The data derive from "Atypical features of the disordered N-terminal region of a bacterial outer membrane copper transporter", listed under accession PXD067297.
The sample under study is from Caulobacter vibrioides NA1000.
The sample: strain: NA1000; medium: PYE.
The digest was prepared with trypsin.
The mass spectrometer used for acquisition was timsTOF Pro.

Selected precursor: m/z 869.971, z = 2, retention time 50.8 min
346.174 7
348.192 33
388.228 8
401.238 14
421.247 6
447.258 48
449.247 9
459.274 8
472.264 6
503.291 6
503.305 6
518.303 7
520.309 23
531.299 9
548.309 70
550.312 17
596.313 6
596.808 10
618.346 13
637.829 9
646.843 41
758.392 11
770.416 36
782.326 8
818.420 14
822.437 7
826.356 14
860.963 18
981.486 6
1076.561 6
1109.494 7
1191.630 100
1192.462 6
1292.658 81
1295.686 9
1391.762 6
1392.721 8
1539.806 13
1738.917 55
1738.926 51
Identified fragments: 618.346 [y6] | 818.420 [y8] | 981.486 [y9] | 1191.630 [y11] | 596.313 [y11++] | 1292.658 [y12] | 646.843 [y12++] | 1391.762 [y13] | 348.192 [b3] | 447.258 [b4] | 548.309 [b5] | 1076.561 [y10-H2O] | 637.829 [y12-H2O++] | 520.309 [a5] | 860.963 [precursor-H2O++] | 1738.926 [precursor]
Putative peptide: SLFVTPLYEATLAGEK (90%)
Mods: none | Monoisotopic mass: 1737.9189 Da | Explained intensity: 65% | Cleavages seen: 6 of 15 | Protein's organism: Caulobacter vibrioides